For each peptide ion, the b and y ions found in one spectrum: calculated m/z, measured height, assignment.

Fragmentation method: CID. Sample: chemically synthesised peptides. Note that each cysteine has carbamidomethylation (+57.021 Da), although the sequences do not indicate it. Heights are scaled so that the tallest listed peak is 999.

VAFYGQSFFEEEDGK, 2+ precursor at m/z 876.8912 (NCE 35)
318.181 90 b3
319.161 60 y3
448.204 100 y4
481.245 70 b4
538.266 50 b5
577.246 180 y5
636.773 20 y11 2+
666.325 180 b6
706.289 250 y6
718.304 280 y12 2+
753.357 90 b7
791.838 959 y13 2+
827.357 120 y14 2+
853.357 460 y7
900.425 90 b8
1000.426 420 y8
1047.493 100 b9
1087.458 799 y9
1176.536 130 b10
1215.516 250 y10
1272.538 999 y11
1305.579 90 b11
1434.621 70 b12
1435.601 340 y12
1549.648 100 b13
1582.670 70 y13
1606.670 20 b14

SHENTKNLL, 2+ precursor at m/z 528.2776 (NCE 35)
225.098 500 b2
245.186 80 y2
294.689 40 y5 2+
349.167 30 b6 2+
354.141 190 b3
359.229 40 y3
406.188 130 b7 2+
462.730 999 b8 2+
468.184 100 b4
484.762 210 y8 2+
487.324 60 y4
569.231 150 b5
588.372 70 y5
697.326 300 b6
702.414 180 y6
811.369 100 b7
831.457 509 y7
924.453 40 b8

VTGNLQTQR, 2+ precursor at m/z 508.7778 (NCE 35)
175.119 52 y1
201.123 177 b2
303.178 73 y2
323.188 21 y5 2+
372.188 73 b4
404.225 354 y3
408.720 125 y7 2+
459.244 531 y8 2+
485.272 166 b5
532.284 562 y4
613.330 114 b6
645.368 219 y5
714.378 42 b7
759.411 135 y6
816.432 999 y7
842.437 21 b8
917.480 73 y8

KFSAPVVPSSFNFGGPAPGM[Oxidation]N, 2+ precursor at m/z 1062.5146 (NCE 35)
434.170 240 y4
602.260 40 y6
630.361 90 b6
631.332 10 b12 2+
659.282 20 y7
716.303 50 y8
729.429 759 b7
826.482 20 b8
863.372 40 y9
913.514 40 b9
922.970 20 b19 2+
977.415 60 y10
996.488 90 b20 2+
1000.546 30 b10
1124.483 20 y11
1147.615 50 b11
1211.515 10 y12
1261.658 40 b12
1298.547 10 y13
1395.600 999 y14
1408.726 70 b13
1465.747 50 b14
1494.668 150 y15
1522.769 70 b15
1690.789 440 y17
1761.827 20 y18
1848.859 10 y19

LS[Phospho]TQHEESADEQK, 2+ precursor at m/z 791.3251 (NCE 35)
275.171 440 y2
382.137 30 b3
388.652 20 b6 2+
404.214 879 y3
468.201 20 y8 2+
519.241 779 y4
532.208 80 b9 2+
536.731 20 y9 2+
590.278 999 y5
600.760 20 y10 2+
647.255 949 b5
651.284 240 y11 2+
654.243 330 b11 2+
677.310 180 y6
718.272 450 b12 2+
734.783 599 y12 2+
776.297 120 b6
806.353 20 y7
935.395 949 y8
992.372 10 b8
1063.409 360 b9
1072.454 100 y9
1178.436 679 b10
1200.513 20 y10
1301.560 30 y11
1307.479 450 b11
1435.537 400 b12

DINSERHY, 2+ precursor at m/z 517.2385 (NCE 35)
182.081 70 y1
229.118 60 b2
319.140 70 y2
343.161 50 b3
346.162 30 y5 2+
403.183 999 y6 2+
426.702 410 b7 2+
430.193 60 b4
475.241 140 y3
559.236 40 b5
604.284 100 y4
691.316 90 y5
715.337 110 b6
805.359 120 y6
852.396 70 b7

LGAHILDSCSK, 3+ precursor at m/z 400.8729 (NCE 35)
171.113 20 b2
246.650 20 b5 2+
303.192 30 b6 2+
355.163 20 y6 2+
360.706 50 b7 2+
379.209 80 b4
394.175 10 y3
411.705 10 y7 2+
480.234 40 y8 2+
481.208 60 y4
492.293 50 b5
515.753 110 y9 2+
544.264 999 y10 2+
596.234 150 y5
709.319 60 y6
822.403 20 y7

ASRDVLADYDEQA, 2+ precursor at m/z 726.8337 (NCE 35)
218.114 30 y2
315.178 40 b3
347.156 50 y3
357.201 20 b7 2+
414.714 10 b8 2+
430.204 30 b4
462.183 60 y4
496.246 50 b9 2+
529.273 210 b5
553.759 130 b10 2+
618.281 120 b11 2+
625.246 270 y5
642.357 390 b6
647.799 60 y11 2+
682.310 999 b12 2+
691.315 70 y12 2+
713.394 549 b7
740.273 110 y6
811.310 200 y7
828.421 330 b8
924.395 170 y8
991.484 370 b9
1023.463 20 y9
1106.511 200 b10
1138.490 20 y10
1235.554 290 b11

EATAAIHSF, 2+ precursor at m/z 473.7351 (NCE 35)
166.086 130 y1
201.087 50 b2
253.118 90 y2
287.653 20 y5 2+
302.135 30 b3
323.171 20 y6 2+
373.172 220 b4
390.177 619 y3
391.196 250 b8 2+
409.214 90 y8 2+
444.209 60 b5
503.261 999 y4
557.293 60 b6
574.298 949 y5
645.336 200 y6
694.352 30 b7
746.383 140 y7
781.384 60 b8

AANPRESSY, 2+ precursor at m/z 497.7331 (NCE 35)
143.081 20 b2
182.081 150 y1
257.124 130 b3
269.113 90 y2
356.145 20 y3
369.674 40 y6 2+
407.196 150 b8 2+
426.696 839 y7 2+
462.215 120 y8 2+
485.188 80 y4
510.278 30 b5
639.321 50 b6
641.289 30 y5
726.353 150 b7
738.342 999 y6
813.385 300 b8
852.385 480 y7

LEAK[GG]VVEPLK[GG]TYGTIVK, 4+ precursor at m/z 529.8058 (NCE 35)
243.134 170 b2
246.181 10 y2
278.658 20 b4 2+
314.171 160 b3
328.192 120 b5 2+
340.703 50 y6 2+
341.866 80 y8 3+
359.265 40 y3
377.727 340 b6 2+
391.226 40 y7 2+
411.912 290 y10 3+
442.248 370 b7 2+
445.926 110 b10 3+
454.926 30 y11 3+
460.313 40 y4
479.608 100 b11 3+
487.949 140 y12 3+
490.774 50 b8 2+
512.295 180 y8 2+
517.334 460 y5
520.971 350 y13 3+
547.316 50 b9 2+
552.970 30 b13 3+
556.309 60 b4
568.837 40 y9 2+
586.653 30 b14 3+
601.684 30 y14 3+
617.364 999 y10 2+
624.347 40 b15 3+
625.363 529 y15 3+
655.377 180 b5
657.370 50 b16 3+
668.385 150 b10 2+
680.398 180 y6
681.885 380 y11 2+
718.909 60 b11 2+
731.419 180 y12 2+
754.446 90 b6
781.445 130 y7
800.441 20 b12 2+
828.951 20 b13 2+
883.488 110 b7
936.017 20 b15 2+